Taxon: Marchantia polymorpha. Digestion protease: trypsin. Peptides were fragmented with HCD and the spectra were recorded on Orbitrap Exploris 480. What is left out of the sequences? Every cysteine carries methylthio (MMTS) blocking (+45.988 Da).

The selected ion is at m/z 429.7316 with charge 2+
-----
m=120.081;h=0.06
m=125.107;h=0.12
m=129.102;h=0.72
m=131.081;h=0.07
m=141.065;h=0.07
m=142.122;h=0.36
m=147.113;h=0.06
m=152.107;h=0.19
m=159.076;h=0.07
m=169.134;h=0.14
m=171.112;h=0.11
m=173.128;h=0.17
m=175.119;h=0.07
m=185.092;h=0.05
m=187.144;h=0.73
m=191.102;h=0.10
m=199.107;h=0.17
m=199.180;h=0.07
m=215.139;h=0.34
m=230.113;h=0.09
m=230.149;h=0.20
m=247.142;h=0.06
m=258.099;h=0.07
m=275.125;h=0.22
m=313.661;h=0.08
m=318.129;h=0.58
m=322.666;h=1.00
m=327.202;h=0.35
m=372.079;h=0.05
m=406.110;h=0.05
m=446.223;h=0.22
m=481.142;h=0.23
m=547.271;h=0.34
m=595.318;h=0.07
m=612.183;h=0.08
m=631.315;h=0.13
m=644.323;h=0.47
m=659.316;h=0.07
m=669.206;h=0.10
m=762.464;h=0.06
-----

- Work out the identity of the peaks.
  318.13 → y3 +PSD
446.22 → y4 +K
547.27 → y5 +T
644.32 → y6 +P
322.67 → y6 2+
215.14 → b2 +LT
313.66 → y6-H2O 2+
187.14 → a2
171.11 → internal-TP-CO
185.09 → internal-PS
199.11 → internal-TP
230.15 → internal-TK
327.20 → internal-PTK

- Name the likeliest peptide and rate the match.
  - LTPTKPSD (prob. 0.98)

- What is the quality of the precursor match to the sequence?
  Calculated m/z: 429.7320; error: -0.9 ppm.

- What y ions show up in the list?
  y3, y4, y5 and y6.